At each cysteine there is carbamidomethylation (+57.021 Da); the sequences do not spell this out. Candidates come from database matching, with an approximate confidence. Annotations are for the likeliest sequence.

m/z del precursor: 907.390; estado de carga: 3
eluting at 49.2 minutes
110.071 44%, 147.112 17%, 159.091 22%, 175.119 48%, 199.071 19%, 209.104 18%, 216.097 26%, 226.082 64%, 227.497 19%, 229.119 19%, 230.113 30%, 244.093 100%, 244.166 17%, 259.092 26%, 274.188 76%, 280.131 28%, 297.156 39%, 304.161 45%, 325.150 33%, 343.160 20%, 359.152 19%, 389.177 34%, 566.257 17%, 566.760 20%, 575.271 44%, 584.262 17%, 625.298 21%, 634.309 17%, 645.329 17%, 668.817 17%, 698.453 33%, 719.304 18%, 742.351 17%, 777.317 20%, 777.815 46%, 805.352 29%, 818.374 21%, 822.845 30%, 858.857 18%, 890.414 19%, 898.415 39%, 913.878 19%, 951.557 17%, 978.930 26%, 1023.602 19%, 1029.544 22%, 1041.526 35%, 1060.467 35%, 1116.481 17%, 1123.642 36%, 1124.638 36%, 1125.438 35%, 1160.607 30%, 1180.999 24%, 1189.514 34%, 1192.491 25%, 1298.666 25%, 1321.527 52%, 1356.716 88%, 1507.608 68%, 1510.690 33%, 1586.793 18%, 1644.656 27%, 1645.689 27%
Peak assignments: H immonium at 110.071, W immonium at 159.091, y1+ at 175.119, internal AH at 209.104, a2+ at 216.097, b2-H2O+ at 226.082, internal VE at 229.119, b2+ at 244.093, internal EE at 259.092, y2+ at 274.188, b3-H2O+ at 325.150, b3+ at 343.160, y5+ at 645.329, y6+ at 805.352, y12++ at 822.845, y14-NH3++ at 913.878, y15++ at 978.930, y16++ at 1060.467, y17-NH3++ at 1116.481, y18-NH3++ at 1180.999, y18++ at 1189.514, y9+ at 1192.491, y10+ at 1321.527, y11+ at 1507.608, y12+ at 1644.656
Proposed sequence: ENVEEYLQAHWEEEECQQDVR
Estimated confidence: very strong, 99%
PTMs: only the fixed ones; Molecular formula: C114H166N32O44S; Monoisotopic mass: 2719.1456 Da; Matched intensity: 46%; Backbone bonds with an ion: 12 of 20
Looks chimeric with: AAAHCAHVFTTVSQITAIEAQHLLK, 3+, precursor 906.47. Ions: y1+ at 147.112, b7+ at 719.304, b8+ at 818.374, y8+ at 951.557, y10+ at 1123.642

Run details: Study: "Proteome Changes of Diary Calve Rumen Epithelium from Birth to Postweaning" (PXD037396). The sample material stems from Bos taurus. Conditions of this sample: strain: Holstein; material: rumen epithelium. Enzymatic digestion was performed using trypsin. The mass spectrometer used was Q Exactive HF, with HCD as the fragmentation method.